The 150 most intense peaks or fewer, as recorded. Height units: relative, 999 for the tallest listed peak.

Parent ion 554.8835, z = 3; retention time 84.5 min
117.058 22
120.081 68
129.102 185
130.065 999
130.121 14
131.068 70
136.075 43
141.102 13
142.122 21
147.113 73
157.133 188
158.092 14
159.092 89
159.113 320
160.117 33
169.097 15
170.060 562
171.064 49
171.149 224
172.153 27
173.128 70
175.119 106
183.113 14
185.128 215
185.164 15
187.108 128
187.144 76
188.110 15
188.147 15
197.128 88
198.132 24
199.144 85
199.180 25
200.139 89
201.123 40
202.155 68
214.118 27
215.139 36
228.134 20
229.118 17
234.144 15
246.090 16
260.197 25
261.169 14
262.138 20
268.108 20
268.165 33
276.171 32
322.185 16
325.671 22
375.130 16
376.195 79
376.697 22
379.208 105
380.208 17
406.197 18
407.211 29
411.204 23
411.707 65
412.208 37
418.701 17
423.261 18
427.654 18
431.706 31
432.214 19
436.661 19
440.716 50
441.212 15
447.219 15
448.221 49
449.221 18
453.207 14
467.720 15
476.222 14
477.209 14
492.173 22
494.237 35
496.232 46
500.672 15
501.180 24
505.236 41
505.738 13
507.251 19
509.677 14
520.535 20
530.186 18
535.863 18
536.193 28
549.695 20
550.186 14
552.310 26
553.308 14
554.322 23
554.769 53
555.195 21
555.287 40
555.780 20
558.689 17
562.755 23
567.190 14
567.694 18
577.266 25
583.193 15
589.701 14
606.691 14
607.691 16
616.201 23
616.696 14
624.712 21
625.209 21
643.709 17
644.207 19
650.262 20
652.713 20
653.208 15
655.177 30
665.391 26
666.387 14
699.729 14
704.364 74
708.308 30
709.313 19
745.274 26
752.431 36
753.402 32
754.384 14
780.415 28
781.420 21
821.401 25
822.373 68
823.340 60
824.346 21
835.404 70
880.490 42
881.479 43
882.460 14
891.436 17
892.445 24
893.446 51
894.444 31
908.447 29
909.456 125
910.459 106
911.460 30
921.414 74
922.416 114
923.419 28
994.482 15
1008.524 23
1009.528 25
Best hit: IAWDDEETRDGFR plus an iron(III) ion in place of three protons (+52.911 Da), site not determined - 0.90
Measured neutral mass: 1661.629 Da
Fragment annotation:
mz,ion
185.13,b_2
157.13,a_2
175.12,y_1
379.21,y_3
159.09,Imm-W
376.20,y_6^2+
120.08,Imm-F
440.72,y_7^2+
496.23,y_8-H2O^2+
505.24,y_8^2+
494.24,y_4
431.71,y_7-H2O^2+
562.76,y_9^2+
376.70,y_6^2+ M+1
325.67,y_5^2+
380.21,y_3 M+1
322.19,y_2
477.21,y_4-NH3
476.22,y_4-H2O
158.09,y_1-NH3
505.74,y_8^2+ M+1

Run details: Species in the dataset: Homo sapiens and Mus musculus. Peptides were produced with trypsin as the protease. Which instrument? Q Exactive.